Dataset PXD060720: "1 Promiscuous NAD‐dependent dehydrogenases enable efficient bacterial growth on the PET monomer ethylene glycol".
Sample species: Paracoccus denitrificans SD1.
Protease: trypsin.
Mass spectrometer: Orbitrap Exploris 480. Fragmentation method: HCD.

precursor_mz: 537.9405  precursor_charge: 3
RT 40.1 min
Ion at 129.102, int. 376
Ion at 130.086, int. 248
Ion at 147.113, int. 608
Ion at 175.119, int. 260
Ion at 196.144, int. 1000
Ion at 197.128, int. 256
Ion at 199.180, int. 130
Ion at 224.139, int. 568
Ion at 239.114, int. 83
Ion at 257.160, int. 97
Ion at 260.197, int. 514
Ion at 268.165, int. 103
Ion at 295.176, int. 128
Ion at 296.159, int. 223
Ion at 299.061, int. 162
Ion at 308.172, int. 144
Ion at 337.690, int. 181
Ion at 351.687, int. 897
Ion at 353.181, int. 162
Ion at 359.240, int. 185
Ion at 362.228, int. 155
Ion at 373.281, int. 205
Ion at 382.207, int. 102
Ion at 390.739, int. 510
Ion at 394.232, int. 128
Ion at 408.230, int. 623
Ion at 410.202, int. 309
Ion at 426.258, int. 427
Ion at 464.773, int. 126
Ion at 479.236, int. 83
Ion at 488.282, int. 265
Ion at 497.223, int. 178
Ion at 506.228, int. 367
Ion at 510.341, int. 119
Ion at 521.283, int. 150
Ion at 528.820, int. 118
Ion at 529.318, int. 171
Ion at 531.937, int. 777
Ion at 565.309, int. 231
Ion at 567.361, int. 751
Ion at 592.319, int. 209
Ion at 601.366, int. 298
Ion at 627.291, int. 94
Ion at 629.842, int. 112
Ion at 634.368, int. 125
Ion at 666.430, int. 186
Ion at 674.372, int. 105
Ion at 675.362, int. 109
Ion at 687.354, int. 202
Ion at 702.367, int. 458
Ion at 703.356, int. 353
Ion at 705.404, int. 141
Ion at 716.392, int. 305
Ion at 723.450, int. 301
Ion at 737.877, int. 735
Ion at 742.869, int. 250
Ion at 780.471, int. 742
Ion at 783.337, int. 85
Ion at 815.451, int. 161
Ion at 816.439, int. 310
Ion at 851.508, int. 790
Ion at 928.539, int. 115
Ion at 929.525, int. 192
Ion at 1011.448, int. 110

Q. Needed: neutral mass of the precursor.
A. Multiplying (m/z − 1.00728) by 3 gives a neutral mass of 1610.800 Da.

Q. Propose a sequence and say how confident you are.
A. HTDRDTGLDIEAIR
Match probability: 99%

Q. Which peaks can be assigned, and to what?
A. 175.12 y1; 359.24 y3; 488.28 y4; 601.37 y5; 716.39 y6; 629.84 y11^2; 687.35 y12^2; 737.88 y13^2; 239.11 b2; 783.34 b7; 1011.45 b9; 506.23 b9^2; 627.29 b11^2; 497.22 b9-H2O^2; 531.94 parent-H2O^3

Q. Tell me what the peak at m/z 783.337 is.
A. The peak at m/z 783.337 is the ion b7, which here means the first 7 residues (HTDRDTG), charge 1+.

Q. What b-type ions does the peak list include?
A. b2, b7, b9 and b11.

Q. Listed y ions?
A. y1, y3, y4, y5, y6, y11, y12 and y13.

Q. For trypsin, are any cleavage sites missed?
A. 1 altogether: after R4.